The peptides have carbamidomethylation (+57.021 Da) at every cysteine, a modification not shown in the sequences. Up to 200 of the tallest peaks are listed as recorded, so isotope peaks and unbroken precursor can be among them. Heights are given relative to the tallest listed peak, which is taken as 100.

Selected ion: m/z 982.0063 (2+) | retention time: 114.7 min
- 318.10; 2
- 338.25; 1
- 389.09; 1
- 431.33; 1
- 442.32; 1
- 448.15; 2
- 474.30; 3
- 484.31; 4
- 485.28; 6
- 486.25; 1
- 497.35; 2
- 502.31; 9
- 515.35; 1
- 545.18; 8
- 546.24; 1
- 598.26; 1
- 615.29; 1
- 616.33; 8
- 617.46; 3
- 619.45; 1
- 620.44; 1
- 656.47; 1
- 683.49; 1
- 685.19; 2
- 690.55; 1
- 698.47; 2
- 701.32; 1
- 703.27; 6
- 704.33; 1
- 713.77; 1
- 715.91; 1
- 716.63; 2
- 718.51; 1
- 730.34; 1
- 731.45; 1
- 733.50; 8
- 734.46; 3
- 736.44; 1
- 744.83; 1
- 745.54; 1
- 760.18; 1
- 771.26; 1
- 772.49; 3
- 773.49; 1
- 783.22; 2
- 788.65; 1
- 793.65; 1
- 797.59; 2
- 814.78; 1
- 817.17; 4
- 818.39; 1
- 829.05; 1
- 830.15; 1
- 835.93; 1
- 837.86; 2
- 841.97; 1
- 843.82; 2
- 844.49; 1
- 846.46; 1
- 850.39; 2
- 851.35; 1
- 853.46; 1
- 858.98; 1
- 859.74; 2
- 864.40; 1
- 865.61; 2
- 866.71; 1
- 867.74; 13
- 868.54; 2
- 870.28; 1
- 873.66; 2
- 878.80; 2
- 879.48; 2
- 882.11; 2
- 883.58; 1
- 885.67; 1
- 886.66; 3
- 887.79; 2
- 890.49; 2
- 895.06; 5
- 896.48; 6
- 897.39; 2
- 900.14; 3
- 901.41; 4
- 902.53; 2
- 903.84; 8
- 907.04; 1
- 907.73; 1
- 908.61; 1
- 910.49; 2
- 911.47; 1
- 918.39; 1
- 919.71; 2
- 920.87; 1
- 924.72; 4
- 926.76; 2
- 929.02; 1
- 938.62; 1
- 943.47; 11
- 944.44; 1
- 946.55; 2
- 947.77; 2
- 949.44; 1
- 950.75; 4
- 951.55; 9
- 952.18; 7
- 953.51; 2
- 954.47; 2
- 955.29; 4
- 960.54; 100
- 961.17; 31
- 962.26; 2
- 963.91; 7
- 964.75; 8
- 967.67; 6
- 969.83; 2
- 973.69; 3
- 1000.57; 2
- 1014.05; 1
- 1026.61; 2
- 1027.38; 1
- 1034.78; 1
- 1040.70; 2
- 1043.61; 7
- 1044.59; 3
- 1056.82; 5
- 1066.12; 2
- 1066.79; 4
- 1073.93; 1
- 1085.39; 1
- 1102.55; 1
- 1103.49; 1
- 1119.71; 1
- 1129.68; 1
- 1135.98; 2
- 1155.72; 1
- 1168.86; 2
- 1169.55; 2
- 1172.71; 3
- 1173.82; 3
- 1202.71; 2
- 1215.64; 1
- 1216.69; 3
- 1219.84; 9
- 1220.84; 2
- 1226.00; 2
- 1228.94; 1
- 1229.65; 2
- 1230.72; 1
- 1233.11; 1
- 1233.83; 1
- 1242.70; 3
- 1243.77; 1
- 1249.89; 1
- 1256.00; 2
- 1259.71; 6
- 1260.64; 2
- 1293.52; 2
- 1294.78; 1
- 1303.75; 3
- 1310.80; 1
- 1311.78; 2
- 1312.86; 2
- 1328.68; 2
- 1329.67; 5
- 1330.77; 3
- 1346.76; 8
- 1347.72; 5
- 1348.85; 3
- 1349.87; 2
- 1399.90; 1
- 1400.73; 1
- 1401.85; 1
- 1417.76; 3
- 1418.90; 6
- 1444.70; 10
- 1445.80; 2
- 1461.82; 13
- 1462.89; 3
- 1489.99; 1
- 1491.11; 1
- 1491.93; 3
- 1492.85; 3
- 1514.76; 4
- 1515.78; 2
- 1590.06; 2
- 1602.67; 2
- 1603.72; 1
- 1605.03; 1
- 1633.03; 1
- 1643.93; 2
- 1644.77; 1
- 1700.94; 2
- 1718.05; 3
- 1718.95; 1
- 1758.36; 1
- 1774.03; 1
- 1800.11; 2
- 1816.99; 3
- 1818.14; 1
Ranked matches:
- [+43.0058]-WTGGGIEYIGRIDQQVK (fairly high)
Modified residues: carbamylation on the N-terminus
Mass error: +1.1 ppm
Intensity explained: 18%
Bonds covered: 9 of 16
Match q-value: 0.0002
Measured neutral mass: 1961.998 Da
Order not fixed by the main ion series: G3-E7, R11-I12, D13-Q15
Annotated peaks:
867.74,y16++
1461.82,b13+ or y12+
943.47,y8+
1444.70,b13-NH3+
1219.84,y10+
502.31,b5+ or y4+
1346.76,b12+
1329.67,b12-NH3+
1056.82,y9+
1347.72,b12+ 13C
817.17,y15++
1816.99,b16+
886.66,y7+
474.30,a5+
1216.69,b11-NH3+
1718.05,b15+
879.48,a8+
1445.80,b13-NH3+ 13C
1220.84,y10+ 13C
887.79,y7+ 13C
944.44,y8+ 13C
1718.95,b15+ 13C
1818.14,b16+ 13C

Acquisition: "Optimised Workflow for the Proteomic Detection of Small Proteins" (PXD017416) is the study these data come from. The biological material was derived from Bacillus subtilis subsp. subtilis str. 168. It compares small protein enrichment on small-pore solid phase material, alternative proteases to trypsin (Lys-C, Arg-C, chymotrypsin) and a proteogenomic search database, and applies the protocol to cells grown under 14 conditions. Recorded for this sample: strain: 168 trp+; material: cells; extract: Lys-C digest; method: LTQ Orbitrap Elite, CID. Protein cleavage by trypsin. Precursor fragmentation: CID. Fragment tolerance: 0.5 m/z.